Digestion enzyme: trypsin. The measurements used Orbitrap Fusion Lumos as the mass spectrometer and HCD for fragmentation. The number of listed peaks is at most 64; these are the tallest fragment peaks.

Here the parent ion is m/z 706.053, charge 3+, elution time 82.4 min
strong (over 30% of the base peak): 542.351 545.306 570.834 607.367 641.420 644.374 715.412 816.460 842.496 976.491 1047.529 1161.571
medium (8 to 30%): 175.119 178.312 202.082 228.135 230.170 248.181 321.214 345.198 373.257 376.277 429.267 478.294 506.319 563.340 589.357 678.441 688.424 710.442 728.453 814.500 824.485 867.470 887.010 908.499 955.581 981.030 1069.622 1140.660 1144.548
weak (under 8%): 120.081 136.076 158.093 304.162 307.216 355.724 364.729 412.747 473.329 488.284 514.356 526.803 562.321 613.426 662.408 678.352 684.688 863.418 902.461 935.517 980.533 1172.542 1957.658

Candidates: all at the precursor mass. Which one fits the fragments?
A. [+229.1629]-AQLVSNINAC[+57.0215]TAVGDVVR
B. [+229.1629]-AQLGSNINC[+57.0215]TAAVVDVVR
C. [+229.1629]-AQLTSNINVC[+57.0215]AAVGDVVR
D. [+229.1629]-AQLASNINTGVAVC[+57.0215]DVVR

A = [+229.1629]-AQLVSNINAC[+57.0215]TAVGDVVR.

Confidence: almost certain
Peak labels:
- 842.496: b(6)
- 542.351: b(3)
- 641.420: b(4)
- 816.460: y(8)
- 545.306: y(5)
- 1161.571: y(11)
- 976.491: y(9)
- 644.374: y(6)
- 715.412: y(7)
- 1047.529: y(10)
- 373.257: y(3)
- 728.453: b(5)
- 230.170: intact tag
- 175.119: y(1)
- 429.267: b(2)
- 955.581: b(7)
- 824.485: b(6)-H2O
- 710.442: b(5)-H2O
- 1069.622: b(8)
- 1140.660: b(9)
- 814.500: a(6)
- 202.082: internal SN
- 1144.548: y(11)-NH3
- 228.135: internal NI
- 158.093: y(1)-NH3
- 488.284: y(4)
- 514.356: a(3)
- 613.426: a(4)